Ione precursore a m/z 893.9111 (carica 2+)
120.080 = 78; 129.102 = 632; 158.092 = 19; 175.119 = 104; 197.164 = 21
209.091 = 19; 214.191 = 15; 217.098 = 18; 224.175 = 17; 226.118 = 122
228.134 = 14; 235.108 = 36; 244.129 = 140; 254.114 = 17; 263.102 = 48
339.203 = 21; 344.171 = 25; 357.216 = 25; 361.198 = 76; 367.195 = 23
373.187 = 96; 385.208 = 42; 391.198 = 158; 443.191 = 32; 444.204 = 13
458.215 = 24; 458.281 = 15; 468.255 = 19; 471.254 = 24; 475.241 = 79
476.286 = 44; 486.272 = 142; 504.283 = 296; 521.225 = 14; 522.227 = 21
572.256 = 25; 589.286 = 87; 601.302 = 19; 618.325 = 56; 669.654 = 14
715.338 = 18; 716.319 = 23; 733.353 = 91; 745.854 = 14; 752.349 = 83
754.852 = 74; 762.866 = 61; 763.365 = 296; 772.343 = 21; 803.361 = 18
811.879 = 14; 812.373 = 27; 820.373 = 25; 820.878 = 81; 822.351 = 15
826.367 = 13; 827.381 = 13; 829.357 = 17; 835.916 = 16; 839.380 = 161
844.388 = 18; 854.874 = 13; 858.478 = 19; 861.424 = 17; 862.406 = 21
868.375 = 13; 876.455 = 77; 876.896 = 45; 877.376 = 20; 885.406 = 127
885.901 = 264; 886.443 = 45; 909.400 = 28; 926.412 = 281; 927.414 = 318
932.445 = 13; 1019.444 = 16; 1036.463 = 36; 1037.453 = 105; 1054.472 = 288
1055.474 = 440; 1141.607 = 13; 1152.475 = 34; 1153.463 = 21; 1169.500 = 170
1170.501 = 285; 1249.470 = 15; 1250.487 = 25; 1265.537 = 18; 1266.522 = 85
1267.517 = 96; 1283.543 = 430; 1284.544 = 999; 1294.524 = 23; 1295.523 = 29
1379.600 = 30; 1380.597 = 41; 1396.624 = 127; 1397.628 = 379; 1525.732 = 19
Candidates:
1) FDKINDQSSYNNWR (0.99)
Mods: none
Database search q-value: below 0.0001
What each peak is:
m/z 120.080: immonium F
m/z 158.092: y1-NH3
m/z 175.119: y1
m/z 228.134: IN internal
m/z 235.108: a2
m/z 244.129: DK internal
m/z 263.102: b2
m/z 344.171: y2-NH3
m/z 357.216: DKI internal
m/z 361.198: y2
m/z 373.187: b3-H2O
m/z 391.198: b3
m/z 458.215: y3-NH3
m/z 471.254: DKIN internal
m/z 475.241: y3
m/z 476.286: a4
m/z 486.272: b4-H2O
m/z 504.283: b4
m/z 572.256: y4-NH3
m/z 589.286: y4
m/z 601.302: b5-NH3
m/z 618.325: b5
m/z 715.338: b6-H2O
m/z 716.319: b6-NH3
m/z 733.353: b6
m/z 752.349: y5
m/z 762.866: y12^2
m/z 820.373: y13^2
m/z 822.351: y6-NH3
m/z 839.380: y6
m/z 844.388: b7-NH3
m/z 885.406: p-NH3^2
m/z 885.901: p-NH3^2 13C
m/z 926.412: y7
m/z 927.414: y7 13C
m/z 1036.463: y8-H2O
m/z 1037.453: y8-NH3
m/z 1054.472: y8
m/z 1152.475: y9-NH3
m/z 1169.500: y9
m/z 1265.537: y10-H2O
m/z 1266.522: y10-NH3
m/z 1267.517: y10-NH3 13C
m/z 1283.543: y10
m/z 1379.600: y11-NH3
m/z 1380.597: y11-NH3 13C
m/z 1396.624: y11

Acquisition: Material from Lathyrus oleraceus was analysed. The sample: material: chloroplast membrane fraction; extract: sucrose gradient membrane fraction, in-gel tryptic digest. Enzyme: trypsin. The instrument in this experiment was Orbitrap Eclipse.